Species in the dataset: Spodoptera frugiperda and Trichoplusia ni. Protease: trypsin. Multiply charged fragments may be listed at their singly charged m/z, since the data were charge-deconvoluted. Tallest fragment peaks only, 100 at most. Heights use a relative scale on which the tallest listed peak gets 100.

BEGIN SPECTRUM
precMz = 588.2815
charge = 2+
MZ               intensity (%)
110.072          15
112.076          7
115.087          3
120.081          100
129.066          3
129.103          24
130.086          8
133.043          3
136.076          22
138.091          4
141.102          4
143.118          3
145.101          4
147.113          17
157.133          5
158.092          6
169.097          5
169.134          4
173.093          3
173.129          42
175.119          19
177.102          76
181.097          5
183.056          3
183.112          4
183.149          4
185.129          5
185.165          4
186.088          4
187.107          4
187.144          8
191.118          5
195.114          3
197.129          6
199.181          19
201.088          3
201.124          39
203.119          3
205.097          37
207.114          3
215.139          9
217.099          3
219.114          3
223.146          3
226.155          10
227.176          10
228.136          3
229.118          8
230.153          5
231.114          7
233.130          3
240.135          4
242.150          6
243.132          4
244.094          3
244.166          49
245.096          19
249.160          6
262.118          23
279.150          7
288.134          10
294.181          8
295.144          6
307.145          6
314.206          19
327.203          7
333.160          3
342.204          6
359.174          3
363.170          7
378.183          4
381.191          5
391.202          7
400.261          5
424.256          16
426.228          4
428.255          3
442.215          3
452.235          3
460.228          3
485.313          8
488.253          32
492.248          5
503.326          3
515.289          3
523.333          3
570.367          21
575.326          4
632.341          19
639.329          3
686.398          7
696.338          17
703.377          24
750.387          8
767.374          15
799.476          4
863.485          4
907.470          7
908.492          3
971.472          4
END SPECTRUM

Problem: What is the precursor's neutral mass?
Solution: Mass (neutral) 1174.548 Da, computed as (m/z − 1.00728) × 2.

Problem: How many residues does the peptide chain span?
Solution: The peptide has 11 residues.

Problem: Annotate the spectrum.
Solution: 147.113: y1 +K | 244.166: y2 +P | 391.202: y3 +M(ox) | 492.248: y4 +T | 696.338: y6 +GF | 767.374: y7 +A | 971.472: y9 +GF | 205.097: b2 +GF | 262.118: b3 +G | 129.103: y1-H2O | 130.086: y1-NH3 | 226.155: y2-H2O | 327.203: y3-CH4SO | 632.341: y6-CH4SO | 703.377: y7-CH4SO | 907.470: y9-CH4SO | 177.102: a2 | 120.081: imm(F)

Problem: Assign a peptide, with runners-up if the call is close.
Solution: GFGFAGFTM(ox)PK [99%]